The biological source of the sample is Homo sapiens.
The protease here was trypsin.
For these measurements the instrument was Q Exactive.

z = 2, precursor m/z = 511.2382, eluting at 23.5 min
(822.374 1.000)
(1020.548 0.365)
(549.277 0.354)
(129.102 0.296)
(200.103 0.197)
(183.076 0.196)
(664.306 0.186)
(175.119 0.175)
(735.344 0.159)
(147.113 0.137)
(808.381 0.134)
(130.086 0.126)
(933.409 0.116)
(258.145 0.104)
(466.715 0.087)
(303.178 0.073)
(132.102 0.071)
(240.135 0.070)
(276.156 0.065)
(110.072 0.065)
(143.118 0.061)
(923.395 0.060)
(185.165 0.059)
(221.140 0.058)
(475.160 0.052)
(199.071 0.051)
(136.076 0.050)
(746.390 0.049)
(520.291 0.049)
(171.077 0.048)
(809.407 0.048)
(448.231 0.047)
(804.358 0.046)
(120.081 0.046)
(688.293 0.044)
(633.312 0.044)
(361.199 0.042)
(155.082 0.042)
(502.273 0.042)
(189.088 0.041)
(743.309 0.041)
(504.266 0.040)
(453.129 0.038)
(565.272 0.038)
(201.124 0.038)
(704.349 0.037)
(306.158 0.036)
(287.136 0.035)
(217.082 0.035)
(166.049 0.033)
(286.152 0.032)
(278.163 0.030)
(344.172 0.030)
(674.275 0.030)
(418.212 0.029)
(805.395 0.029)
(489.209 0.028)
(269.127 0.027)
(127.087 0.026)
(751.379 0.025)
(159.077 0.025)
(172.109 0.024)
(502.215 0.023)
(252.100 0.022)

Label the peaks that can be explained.
mz,ion
175.12,y1
361.20,y2
448.23,y3
549.28,y4
664.31,y5
735.34,y6
822.37,y7
200.10,b2
287.14,b3
344.17,y2-17
804.36,y7-18
933.41,y8-17
466.72,y8-18(2+)
183.08,b2-17
269.13,b3-18
172.11,a2
159.08,int. SA
171.08,int. TS-18
189.09,int. TS
199.07,int. DT-18
217.08,int. DT

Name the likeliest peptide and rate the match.
  AQSADTSWR [99%]

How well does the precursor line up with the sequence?
The error is -0.6 ppm relative to the theoretical m/z of 511.2385.

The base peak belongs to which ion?
What appears at m/z 822.374 is y7, namely the last 7 residues (SADTSWR), charge 1+.

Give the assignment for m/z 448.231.
Assignment for m/z 448.231: y3, i.e. the last 3 residues (SWR), charge 1+.